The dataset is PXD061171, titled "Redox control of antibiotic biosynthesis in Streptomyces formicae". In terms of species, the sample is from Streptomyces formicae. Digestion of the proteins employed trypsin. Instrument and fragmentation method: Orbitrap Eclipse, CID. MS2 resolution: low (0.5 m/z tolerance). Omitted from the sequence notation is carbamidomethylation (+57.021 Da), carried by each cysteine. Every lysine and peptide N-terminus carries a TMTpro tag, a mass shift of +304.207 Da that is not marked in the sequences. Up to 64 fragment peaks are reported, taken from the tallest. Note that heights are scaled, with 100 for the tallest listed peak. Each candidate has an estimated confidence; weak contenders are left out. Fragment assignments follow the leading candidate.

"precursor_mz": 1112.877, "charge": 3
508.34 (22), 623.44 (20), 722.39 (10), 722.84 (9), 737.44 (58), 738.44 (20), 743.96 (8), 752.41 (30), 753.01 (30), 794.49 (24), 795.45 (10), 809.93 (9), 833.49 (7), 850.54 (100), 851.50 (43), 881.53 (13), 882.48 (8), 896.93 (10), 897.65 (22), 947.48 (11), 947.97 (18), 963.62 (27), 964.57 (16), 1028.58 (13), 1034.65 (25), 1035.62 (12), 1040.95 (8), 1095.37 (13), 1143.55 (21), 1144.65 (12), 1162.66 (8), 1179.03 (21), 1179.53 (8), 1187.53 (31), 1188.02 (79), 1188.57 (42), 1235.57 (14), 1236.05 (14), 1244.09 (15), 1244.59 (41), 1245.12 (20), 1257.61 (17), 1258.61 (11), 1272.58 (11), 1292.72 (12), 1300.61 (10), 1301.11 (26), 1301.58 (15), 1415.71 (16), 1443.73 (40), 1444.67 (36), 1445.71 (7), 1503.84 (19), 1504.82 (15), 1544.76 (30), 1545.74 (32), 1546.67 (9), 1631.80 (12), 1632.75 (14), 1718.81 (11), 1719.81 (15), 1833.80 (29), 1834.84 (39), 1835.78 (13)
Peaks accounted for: 850.54 (y5) | 1188.02 (b18^2+) | 737.44 (y4) | 851.50 (y5 iso1) | 1443.73 (b9 or b23^2+) | 1834.84 (b13 iso1) | 1545.74 (b10 iso1) | 752.41 (y11^2+) | 1544.76 (b10) | 1833.80 (b13) | 963.62 (y6) | 1034.65 (y7) | 794.49 (b4) | 508.34 (y2) | 1143.55 (b7) | 738.44 (y4 iso1) | 623.44 (y3) | 1503.84 (y11) | 1257.61 (b8) | 964.57 (y6 iso1) | 1244.09 (b19^2+) | 1504.82 (y11 iso1) | 1632.75 (b11 iso1) | 1028.58 (b6) | 881.53 (b5) | 1035.62 (y7 iso1) | 1631.80 (b11) | 1272.58 (y20^2+) | 1718.81 (b12) | 1258.61 (b8 iso1) | 947.48 (y15^2+) | 1300.61 (b20^2+) | 896.93 (y14^2+) | 722.39 (b9^2+) | 795.45 (b4 iso1) | 809.93 (y12^2+) | 882.48 (b5 iso1) | 1040.95 (y16^2+) | 1162.66 (y8) | 833.49 (y5-17)
Proposed peptides:
1) NFDLSFDNWTSSDPDEQAILNDGK | 99%
Elemental formula: C134[13C]14H220N32[15N]4O51
Calculated mass: 3335.6079 Da
Share of listed intensity explained: 67%
Bonds covered: 17 of 23